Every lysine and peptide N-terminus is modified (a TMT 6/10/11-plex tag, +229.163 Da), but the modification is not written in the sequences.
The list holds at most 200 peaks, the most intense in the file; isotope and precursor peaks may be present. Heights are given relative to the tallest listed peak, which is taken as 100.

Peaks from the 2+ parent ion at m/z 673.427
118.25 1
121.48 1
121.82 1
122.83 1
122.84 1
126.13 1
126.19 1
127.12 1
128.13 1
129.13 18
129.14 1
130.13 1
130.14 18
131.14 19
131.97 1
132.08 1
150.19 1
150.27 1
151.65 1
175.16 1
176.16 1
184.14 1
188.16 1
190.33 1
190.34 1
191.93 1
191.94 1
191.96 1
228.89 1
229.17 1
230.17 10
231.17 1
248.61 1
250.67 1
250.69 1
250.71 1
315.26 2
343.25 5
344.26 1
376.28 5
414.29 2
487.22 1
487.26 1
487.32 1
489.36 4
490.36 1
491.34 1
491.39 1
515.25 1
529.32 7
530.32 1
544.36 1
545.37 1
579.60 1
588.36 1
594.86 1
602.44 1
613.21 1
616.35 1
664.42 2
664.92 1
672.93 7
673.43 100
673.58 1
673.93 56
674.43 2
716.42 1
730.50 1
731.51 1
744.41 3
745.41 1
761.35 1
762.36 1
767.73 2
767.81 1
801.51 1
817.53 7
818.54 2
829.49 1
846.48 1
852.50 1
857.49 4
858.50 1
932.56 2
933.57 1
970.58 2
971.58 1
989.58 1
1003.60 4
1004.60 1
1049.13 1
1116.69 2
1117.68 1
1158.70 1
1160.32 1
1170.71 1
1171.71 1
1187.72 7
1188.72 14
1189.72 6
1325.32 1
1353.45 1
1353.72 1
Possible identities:
- LADSGAILK, 0.99
Calculated mass: 1344.8382 Da | Explained intensity: 81% | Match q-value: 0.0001 | From protein: L-lactate dehydrogenase (ldh, A0A508YY12) | Position in protein: 295-303 | Protein's organism: Lacticaseibacillus rhamnosus
Annotated peaks:
mz,ion
376.28,y(1)
489.36,y(2)
602.44,y(3)
730.50,y(5)
817.53,y(6)
932.56,y(7)
1003.60,y(8)
343.25,b(1)
414.29,b(2)
529.32,b(3)
616.35,b(4)
744.41,b(6)
857.49,b(7)
970.58,b(8)
315.26,a(1)
716.42,a(6)
829.49,a(7)
664.42,prec-H2O²⁺
673.43,prec²⁺
230.17,tag ion
126.13,tag reporter
127.12,tag reporter
128.13,tag reporter
129.13,tag reporter
129.14,tag reporter
130.13,tag reporter
130.14,tag reporter
131.14,tag reporter
231.17,tag ion 13C
344.26,b(1) 13C
490.36,y(2) 13C
530.32,b(3) 13C
664.92,prec-H2O²⁺ 13C
673.93,prec²⁺ 13C
674.43,prec²⁺ 13C2
731.51,y(5) 13C
745.41,b(6) 13C
818.54,y(6) 13C
858.50,b(7) 13C
933.57,y(7) 13C
971.58,b(8) 13C
1004.60,y(8) 13C

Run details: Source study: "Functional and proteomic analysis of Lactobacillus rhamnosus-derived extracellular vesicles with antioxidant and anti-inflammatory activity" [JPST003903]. The sample derives from Lacticaseibacillus rhamnosus. Cleaved with trypsin. Ion dissociation was performed by HCD.